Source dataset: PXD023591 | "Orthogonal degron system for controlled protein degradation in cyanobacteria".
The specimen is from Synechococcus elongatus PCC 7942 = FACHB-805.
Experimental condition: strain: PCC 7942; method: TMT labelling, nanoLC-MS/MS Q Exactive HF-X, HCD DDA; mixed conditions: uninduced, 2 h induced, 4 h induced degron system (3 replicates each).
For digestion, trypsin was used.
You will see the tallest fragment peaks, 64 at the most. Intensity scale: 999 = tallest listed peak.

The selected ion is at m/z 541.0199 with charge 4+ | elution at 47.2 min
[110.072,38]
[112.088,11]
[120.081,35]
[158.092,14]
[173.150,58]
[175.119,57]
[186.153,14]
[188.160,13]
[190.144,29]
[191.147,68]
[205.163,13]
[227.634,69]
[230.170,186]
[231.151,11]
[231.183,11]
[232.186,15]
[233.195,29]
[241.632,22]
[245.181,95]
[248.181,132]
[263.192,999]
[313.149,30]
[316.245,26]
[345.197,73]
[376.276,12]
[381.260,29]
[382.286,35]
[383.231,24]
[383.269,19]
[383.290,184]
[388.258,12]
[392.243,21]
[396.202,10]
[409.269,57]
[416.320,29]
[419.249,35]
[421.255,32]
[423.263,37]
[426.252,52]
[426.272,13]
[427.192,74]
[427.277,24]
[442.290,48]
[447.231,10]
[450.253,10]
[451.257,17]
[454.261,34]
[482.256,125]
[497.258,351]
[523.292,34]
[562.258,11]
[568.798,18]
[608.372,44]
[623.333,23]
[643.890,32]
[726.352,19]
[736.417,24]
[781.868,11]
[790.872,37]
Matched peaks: 175.119 = y(1) +R, 419.249 = y(3) +MI, 623.333 = y(5) +GF, 736.417 = y(6) +L, 568.798 = y(9)(2+) +RED, 726.352 = y(12)(2+) +EAD, 790.872 = y(13)(2+) +E, 345.197 = b(1) +[+229.1629]-D, 482.256 = b(2) +H, 241.632 = b(2)(2+), 158.092 = y(1)-NH3, 781.868 = y(13)-H2O(2+), 454.261 = a(2), 110.072 = H immonium, 112.088 = R-NH3 immonium, 120.081 = F immonium, 230.170 = intact tag
Possible peptides: {"[+229.1629]-DHVEEADREDLGFMIR": "confident, 99%"}
Formula: C89[13C]4H146N25[15N]O31S
Backbone bonds with an ion: 9 of 15
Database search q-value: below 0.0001
Taxon: Synechococcus elongatus
Measured neutral mass: 2160.050 Da
Stretches of unproven order: E5-D7, R8-D10, G12-F13, M14-I15